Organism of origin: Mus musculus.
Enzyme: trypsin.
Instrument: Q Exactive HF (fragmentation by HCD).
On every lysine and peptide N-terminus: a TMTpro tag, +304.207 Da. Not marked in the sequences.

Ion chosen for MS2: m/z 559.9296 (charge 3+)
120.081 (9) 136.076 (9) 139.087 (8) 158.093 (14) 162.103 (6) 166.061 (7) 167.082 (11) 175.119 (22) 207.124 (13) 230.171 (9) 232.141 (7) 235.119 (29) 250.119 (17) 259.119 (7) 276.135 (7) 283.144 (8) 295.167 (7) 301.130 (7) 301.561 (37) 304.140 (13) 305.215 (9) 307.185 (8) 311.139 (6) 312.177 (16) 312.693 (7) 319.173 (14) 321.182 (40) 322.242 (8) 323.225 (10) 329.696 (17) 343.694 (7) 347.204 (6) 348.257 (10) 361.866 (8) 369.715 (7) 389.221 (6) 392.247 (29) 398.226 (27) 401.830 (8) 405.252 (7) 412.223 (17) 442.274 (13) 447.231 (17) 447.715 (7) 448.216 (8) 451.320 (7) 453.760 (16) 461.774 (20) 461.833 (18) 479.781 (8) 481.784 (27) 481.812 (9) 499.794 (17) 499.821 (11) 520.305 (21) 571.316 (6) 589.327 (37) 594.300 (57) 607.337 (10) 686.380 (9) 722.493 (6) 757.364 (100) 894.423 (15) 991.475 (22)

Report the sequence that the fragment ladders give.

Precursor m/z 559.9296 at 3+ works out to 1676.767 Da neutral mass.

y ladder from the C-terminus, baseline water + proton = 19.018:
y1 175.119: +156.101 = R
y2 232.141: +57.022 = G
y3 319.173: +87.032 = S
y4 447.231: +128.058 = Q
y5 594.300: +147.069 = F
y6 757.364: +163.064 = Y
y7 894.423: +137.059 = H
y8 991.475: +97.052 = P
Subtracting the last y ion from MH+: 686.30 = a gap, not read here

We read the b series from the N-terminus, starting from a proton (1.007):
b1 392.247: +391.240 = S with the terminal +304.21
b2 520.305: +128.058 = Q

Between the cleavages of b 520.305 and y 991.475, by the precursor mass: 167.00 = S(+79.97)

The peptide that matches is SQS[+79.9663]PHYFQSGR, with a calculated mass of 1676.763 Da.

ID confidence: 0.99
Fragment matches: 175.119 -> y1 | 232.141 -> y2 | 319.173 -> y3 | 447.231 -> y4 | 594.300 -> y5 | 757.364 -> y6 | 894.423 -> y7 | 447.715 -> y7(2+) | 991.475 -> y8 | 392.247 -> b1 | 520.305 -> b2 | 158.093 -> y1-NH3 | 589.327 -> b3-H3PO4 | 686.380 -> b4-H3PO4 | 412.223 -> b5-H3PO4(2+) | 207.124 -> int(PH-CO) | 235.119 -> int(PH) | 276.135 -> int(FQ) | 283.144 -> int(YF-CO) | 301.130 -> int(HY) | 311.139 -> int(YF) | 120.081 -> F immonium | 136.076 -> Y immonium | 305.215 -> cleaved tag | 448.216 -> y7(2+) iso1